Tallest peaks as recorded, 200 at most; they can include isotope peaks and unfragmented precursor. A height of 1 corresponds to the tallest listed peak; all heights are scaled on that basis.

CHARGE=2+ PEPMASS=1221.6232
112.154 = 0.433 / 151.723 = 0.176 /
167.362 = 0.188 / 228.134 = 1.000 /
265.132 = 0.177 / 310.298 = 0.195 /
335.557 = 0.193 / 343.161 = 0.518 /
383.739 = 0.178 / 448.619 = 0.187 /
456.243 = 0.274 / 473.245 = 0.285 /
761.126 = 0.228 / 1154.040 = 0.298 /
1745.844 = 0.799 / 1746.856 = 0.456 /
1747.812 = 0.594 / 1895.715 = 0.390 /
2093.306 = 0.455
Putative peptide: NLDILQPGEIFGEMAILDNSPR - 60%
Peak assignments:
228.13  b2
1745.84  y16
343.16  b3
1746.86  y16 M+1
473.25  y4
456.24  b4

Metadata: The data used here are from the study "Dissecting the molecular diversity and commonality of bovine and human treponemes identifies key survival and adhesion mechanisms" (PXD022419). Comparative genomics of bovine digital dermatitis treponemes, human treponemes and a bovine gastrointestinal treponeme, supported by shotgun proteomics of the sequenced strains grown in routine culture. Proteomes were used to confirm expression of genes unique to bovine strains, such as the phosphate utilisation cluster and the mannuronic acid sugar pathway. The protein sample was treated with trypsin for digestion. Spectra from Q Exactive.